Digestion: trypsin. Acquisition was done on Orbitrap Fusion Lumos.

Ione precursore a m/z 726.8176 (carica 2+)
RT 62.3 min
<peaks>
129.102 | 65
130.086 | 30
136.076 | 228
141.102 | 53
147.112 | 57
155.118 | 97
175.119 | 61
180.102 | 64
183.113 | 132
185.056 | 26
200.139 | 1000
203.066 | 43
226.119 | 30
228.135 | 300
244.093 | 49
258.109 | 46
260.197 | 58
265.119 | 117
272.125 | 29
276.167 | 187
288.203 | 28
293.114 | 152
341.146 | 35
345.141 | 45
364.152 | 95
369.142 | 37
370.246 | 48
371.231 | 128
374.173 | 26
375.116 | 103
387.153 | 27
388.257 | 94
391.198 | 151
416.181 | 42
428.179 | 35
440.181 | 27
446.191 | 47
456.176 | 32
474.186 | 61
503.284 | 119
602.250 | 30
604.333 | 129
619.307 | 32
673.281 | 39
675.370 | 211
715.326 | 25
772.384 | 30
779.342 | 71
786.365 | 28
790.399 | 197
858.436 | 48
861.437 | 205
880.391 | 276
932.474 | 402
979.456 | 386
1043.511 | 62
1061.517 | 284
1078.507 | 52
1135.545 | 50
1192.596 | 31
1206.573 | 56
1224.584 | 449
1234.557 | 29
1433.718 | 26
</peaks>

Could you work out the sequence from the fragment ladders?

The precursor at m/z 726.8176 with charge 2+ has a neutral mass of 1451.621 Da.

y ladder, starting at 19.018 for water plus a proton, read from the C-terminus:
y1 175.119: +156.101 = R
y2 276.167: +101.048 = T
y3 391.198: +115.031 = D
y5 619.307: +228.109 = a gap (could be D + L/I, or E + V, or M + P, in either order)
y6 779.342: +160.035 = C(+57.02)
y7 880.391: +101.049 = T
y8 979.456: +99.065 = V
y9 1078.507: +99.051 = V
y10 1135.545: +57.038 = G
From the last y ion up to MH+: 317.08 = a gap of unknown composition

Here is the b series, read from the N-terminus and starting from a proton (1.007):
b2 203.066: +202.059 = a gap (could be A + M, or D + S, in either order)
b4 375.116: +172.050 = a gap (could be D + G, in either order)
b5 474.186: +99.070 = V

Given the precursor mass, the b ion at 203.066 and the y ion at 1135.545 break bonds that are 115.02 apart: D

Sequence with mass gaps: <gap 202.059>DGVVTC(+57.02)<gap 228.109>DTR.

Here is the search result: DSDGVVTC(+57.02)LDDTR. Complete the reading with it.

202.059 Da is DS, whose residues add up to 202.059.
228.109 Da is LD, whose residues add up to 228.111.
Calculated mass 1451.620 Da; observed 1451.621 Da.

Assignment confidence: near certain
Peak annotations: y1 175.119, b2-18 185.056, b2 203.066, internal DGV 272.125, y2 276.167, y3-17 374.173, b4 375.116, y3 391.198, a5 446.191, b5-18 456.176, b5 474.186, y5 619.307, y6 779.342, y7 880.391, y8 979.456, y9 1078.507, y10 1135.545
Apparently also in the isolation window: NIYEAADATDQLK, 2+, precursor 726.35. Ions: y1 147.112, b2 228.135, y2 260.197, y3 388.257, y4 503.284, y5 604.333, y6 675.370, y7 790.399, y8 861.437, y9 932.474, y10 1061.517, y11 1224.584